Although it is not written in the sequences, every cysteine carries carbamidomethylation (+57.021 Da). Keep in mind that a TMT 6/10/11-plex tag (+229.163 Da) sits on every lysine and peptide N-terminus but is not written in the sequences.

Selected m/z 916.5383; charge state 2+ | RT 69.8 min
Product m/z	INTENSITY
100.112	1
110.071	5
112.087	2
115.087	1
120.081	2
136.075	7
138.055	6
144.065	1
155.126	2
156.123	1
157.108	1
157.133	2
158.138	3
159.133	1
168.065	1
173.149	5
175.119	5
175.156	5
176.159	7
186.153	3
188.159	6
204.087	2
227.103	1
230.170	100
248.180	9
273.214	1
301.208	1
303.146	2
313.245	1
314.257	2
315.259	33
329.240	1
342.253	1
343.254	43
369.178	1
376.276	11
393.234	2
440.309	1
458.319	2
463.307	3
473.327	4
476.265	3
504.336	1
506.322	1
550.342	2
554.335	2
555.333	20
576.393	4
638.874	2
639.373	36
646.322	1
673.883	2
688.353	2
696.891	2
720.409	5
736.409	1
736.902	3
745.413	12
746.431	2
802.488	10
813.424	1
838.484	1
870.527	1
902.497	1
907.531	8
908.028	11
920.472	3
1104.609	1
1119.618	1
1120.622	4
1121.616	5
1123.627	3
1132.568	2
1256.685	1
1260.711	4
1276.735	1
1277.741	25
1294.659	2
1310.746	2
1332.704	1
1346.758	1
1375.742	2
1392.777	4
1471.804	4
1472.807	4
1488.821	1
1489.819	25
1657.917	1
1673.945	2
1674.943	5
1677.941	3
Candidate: IPN(deam)GVYRPELSK [high, 99%]
Elemental formula: C78[13C]8H140N18[15N]2O23; Calculated mass: 1831.0609 Da; Precursor error: +0.6 ppm; Share of listed intensity explained: 72%; Backbone bonds with an ion: 7 of 11; Protein match: Complement factor H (CFH, Q28085); Species: Bos taurus; Precursor neutral mass: 1831.062 Da; Order taken from the database: G4-R7, P8-E9
Peak labels:
| m/z | ion |
|---|---|
| 112.087 | immonium R-NH3 |
| 136.075 | immonium Y |
| 227.103 | int PE |
| 230.170 | tag ion |
| 315.259 | a1 |
| 343.254 | b1 |
| 369.178 | int PN(deam)GV |
| 376.276 | y1 |
| 440.309 | b2 |
| 463.307 | y2 |
| 476.265 | int GVYR |
| 555.333 | b3 |
| 576.393 | y3 |
| 639.373 | y9++ |
| 696.891 | y10++ |
| 736.409 | y11-H2O++ |
| 736.902 | y11-NH3++ |
| 745.413 | y11++ |
| 802.488 | y5 |
| 907.531 | parent-H2O++ |
| 908.028 | parent-NH3++ |
| 1256.685 | b9 |
| 1260.711 | y9-NH3 |
| 1277.741 | y9 |
| 1375.742 | y10-NH3 |
| 1392.777 | y10 |
| 1471.804 | y11-H2O |
| 1472.807 | y11-NH3 |
| 1489.819 | y11 |

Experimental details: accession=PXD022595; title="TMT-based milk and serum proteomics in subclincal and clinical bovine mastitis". The sample under study is from Bos taurus. Cleavage enzyme: trypsin. Data acquired on Q Exactive.